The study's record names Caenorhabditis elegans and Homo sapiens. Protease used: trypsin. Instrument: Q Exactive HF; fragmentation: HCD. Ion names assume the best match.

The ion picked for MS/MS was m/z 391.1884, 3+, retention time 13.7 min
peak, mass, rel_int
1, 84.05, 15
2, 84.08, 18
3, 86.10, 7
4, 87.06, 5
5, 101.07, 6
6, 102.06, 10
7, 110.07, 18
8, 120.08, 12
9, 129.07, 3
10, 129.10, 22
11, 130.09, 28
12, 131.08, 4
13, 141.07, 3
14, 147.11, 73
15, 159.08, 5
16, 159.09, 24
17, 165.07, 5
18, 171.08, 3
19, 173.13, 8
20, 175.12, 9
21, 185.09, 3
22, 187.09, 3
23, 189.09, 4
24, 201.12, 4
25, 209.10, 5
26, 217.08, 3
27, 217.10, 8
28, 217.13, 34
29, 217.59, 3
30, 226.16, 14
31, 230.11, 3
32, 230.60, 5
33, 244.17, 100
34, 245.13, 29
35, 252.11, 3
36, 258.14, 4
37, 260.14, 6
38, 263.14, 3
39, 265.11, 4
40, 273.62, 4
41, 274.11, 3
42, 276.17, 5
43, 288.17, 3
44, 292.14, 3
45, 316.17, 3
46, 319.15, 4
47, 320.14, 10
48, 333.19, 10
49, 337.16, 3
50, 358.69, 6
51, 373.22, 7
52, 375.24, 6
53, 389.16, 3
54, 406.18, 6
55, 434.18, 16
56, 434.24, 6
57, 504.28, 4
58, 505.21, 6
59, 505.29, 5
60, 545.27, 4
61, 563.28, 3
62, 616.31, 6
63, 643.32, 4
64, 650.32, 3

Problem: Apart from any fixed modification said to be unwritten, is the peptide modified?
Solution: Modifications to report: none.

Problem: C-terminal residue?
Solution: It is lysine (K).

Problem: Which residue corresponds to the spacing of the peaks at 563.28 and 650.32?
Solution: The gap amounts to 87.04; the matching residue is serine (S) at residue mass 87.03.

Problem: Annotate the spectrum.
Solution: y(1)+ +K (147.11) | y(2)+ +W (333.19) | y(3)+ +T (434.24) | y(4)+ +E (563.28) | y(5)+ +S (650.32) | b(3)+ +QAH (337.16) | y(1)-H2O+ (129.10) | y(1)-NH3+ (130.09) | y(2)-NH3+ (316.17) | y(4)-H2O+ (545.27) | b(3)-H2O+ (319.15) | b(3)-NH3+ (320.14) | b(4)-NH3+ (434.18) | b(4)-H2O++ (217.10) | b(4)-NH3++ (217.59) | a(1)+ (101.07) | imm. E-H2O (84.05) | imm. K-NH3 (84.08) | imm. N (87.06) | imm. E (102.06) | imm. H (110.07) | imm. W (159.09)

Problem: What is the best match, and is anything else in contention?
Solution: QAHNASETWK
Chance of being right: 99%

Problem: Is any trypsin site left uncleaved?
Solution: The peptide contains none.

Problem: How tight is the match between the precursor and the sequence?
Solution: The calculated m/z comes out at 391.1879, for an error of +1.4 ppm.

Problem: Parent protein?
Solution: Cytochrome c oxidase subunit 6A, mitochondrial (cox-6A, Q20779, Caenorhabditis elegans), residues 43 to 52.